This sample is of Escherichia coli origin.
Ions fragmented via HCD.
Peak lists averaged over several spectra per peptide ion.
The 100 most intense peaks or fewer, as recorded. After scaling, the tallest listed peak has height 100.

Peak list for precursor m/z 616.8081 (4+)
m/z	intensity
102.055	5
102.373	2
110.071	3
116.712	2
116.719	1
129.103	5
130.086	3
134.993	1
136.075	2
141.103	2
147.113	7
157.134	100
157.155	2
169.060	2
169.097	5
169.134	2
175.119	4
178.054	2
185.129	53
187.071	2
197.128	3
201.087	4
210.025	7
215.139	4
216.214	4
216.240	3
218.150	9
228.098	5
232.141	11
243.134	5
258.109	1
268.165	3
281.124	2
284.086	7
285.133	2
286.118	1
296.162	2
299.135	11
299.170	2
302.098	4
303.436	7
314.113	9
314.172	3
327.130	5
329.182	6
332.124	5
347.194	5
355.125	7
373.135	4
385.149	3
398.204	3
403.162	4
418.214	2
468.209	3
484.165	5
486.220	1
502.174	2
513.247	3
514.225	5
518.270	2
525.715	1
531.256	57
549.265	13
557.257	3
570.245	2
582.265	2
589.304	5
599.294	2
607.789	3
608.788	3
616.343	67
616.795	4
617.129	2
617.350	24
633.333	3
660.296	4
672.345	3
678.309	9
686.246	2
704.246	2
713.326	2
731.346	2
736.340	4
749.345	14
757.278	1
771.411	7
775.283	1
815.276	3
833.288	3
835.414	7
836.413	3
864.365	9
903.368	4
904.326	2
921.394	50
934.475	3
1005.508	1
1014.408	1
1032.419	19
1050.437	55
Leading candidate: NMMEGTLVQIRAN[+0.9840]AVVM[+15.9949]ATGGAGR, probability 50% / N[+0.9840]MMEGTLVQIRANAVVM[+15.9949]ATGGAGR, probability 40%
Localization is not certain.
Peak annotations for the first candidate: 175.119 (y1 +R), 232.141 (y2 +G), 518.270 (y6), 589.304 (y7 +A), 736.340 (y8 +M[+15.9949]), 835.414 (y9 +V), 418.214 (y9 2+), 934.475 (y10 +V), 1005.508 (y11 +A), 672.345 (y8-CH4SO), 771.411 (y9-CH4SO), 102.055 (imm E), 836.413 (y9 13C)